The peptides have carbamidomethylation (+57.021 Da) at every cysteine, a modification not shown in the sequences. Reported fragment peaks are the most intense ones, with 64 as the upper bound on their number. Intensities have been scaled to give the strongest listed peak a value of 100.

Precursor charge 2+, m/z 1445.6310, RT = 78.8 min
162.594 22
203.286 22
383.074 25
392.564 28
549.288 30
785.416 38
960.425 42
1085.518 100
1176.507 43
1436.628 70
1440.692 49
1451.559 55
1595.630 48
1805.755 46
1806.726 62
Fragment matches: 549.288 y5; 1085.518 y9; 960.425 b8; 1176.507 b10 +TD; 1451.559 b12 +CD; 1595.630 b14 +GS; 1805.755 b16 +PL; 1436.628 precursor-H2O 2+
Proposed peptide: LSEERTEDTDCDGSPLPEYFTEATK - probable, 90%
PTMs: only the fixed ones | Chemical formula: C121H184N30O50S | Calculated mass: 2889.2498 Da | Matched intensity: 64% | Backbone bonds with an ion: 6 of 24 | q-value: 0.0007 | Organism: Homo sapiens | Observed mass: 2889.247 Da | Stretches of unproven order: L1-D8, T9-D10, C11-D12, G13-S14, P15-L16, P17-F20, T21-K25

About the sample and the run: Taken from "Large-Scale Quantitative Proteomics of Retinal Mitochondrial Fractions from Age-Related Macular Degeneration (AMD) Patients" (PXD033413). The analysed material came from Homo sapiens. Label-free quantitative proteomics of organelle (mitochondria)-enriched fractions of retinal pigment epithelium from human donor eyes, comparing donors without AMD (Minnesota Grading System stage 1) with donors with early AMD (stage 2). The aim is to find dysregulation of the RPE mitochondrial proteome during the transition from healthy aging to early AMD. The protease used was trypsin. The instrument was Orbitrap Fusion Lumos.